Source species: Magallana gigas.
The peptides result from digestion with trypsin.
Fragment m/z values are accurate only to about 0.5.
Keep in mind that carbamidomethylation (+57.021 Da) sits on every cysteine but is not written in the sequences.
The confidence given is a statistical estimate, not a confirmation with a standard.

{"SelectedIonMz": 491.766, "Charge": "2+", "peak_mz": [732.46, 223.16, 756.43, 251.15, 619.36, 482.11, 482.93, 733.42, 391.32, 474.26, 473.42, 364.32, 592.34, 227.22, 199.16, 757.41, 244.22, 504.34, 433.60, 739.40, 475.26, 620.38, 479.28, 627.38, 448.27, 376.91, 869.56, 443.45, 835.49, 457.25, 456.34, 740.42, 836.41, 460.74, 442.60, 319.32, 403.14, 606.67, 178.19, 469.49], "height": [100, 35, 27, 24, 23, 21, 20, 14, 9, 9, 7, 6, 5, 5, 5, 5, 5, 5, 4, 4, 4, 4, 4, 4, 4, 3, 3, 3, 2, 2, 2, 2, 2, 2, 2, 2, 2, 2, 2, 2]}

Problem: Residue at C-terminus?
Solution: Lysine, K.

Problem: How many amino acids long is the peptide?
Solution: Length: 8 residues.

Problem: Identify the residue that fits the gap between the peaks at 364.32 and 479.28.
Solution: The residue mass of aspartate (D) is 115.03, which matches the gap of 114.96.

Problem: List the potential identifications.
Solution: SYLDLFPK (99%)

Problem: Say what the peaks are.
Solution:
244.22 → y2
391.32 → y3
504.34 → y4
619.36 → y5
732.46 → y6
448.27 → y7²⁺
251.15 → b2
364.32 → b3
479.28 → b4
592.34 → b5
739.40 → b6
836.41 → b7
227.22 → y2-NH3
223.16 → a2
620.38 → y5 iso1
733.42 → y6 iso1
740.42 → b6 iso1